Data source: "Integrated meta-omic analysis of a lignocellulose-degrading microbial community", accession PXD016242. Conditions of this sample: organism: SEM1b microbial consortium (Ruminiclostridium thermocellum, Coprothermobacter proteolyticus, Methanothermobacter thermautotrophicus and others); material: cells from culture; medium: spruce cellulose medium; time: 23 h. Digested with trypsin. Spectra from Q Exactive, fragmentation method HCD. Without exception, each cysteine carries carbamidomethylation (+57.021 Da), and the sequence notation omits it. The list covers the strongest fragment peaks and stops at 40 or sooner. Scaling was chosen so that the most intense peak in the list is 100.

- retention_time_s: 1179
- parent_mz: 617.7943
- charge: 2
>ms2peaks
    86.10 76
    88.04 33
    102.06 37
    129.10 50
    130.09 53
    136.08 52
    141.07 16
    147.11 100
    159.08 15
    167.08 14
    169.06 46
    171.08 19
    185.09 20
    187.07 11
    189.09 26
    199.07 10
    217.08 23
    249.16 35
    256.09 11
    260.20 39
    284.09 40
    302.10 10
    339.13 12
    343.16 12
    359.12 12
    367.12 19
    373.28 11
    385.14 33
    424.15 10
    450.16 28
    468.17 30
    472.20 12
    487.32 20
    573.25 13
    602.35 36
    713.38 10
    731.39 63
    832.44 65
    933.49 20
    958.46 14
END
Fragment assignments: 147.11 -> y1 +K | 260.20 -> y2 +I | 373.28 -> y3 +L | 487.32 -> y4 +N | 602.35 -> y5 +D | 731.39 -> y6 +E | 832.44 -> y7 +T | 933.49 -> y8 +T | 187.07 -> b2 +EG | 302.10 -> b3 +D | 129.10 -> y1-H2O | 130.09 -> y1-NH3 | 713.38 -> y6-H2O | 169.06 -> b2-H2O | 284.09 -> b3-H2O | 385.14 -> b4-H2O | 102.06 -> a1 | 159.08 -> a2 | 189.09 -> DT-CO internal | 199.07 -> DT-H2O internal | 217.08 -> DT internal | 343.16 -> DNL internal | 359.12 -> EDN internal | 472.20 -> EDNL internal | 86.10 -> imm L/I | 88.04 -> imm D
Candidate peptides:
  EGDTTEDNLIK [99%]
Calculated mass: 1233.5725 Da | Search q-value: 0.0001 | Source protein: Sugar ABC transporter substrate-binding protein (Cst_c08340, L7VQI8) | Species: Thermoclostridium stercorarium | Measured neutral mass: 1233.574 Da | Residues the ladder does not order: E1-G2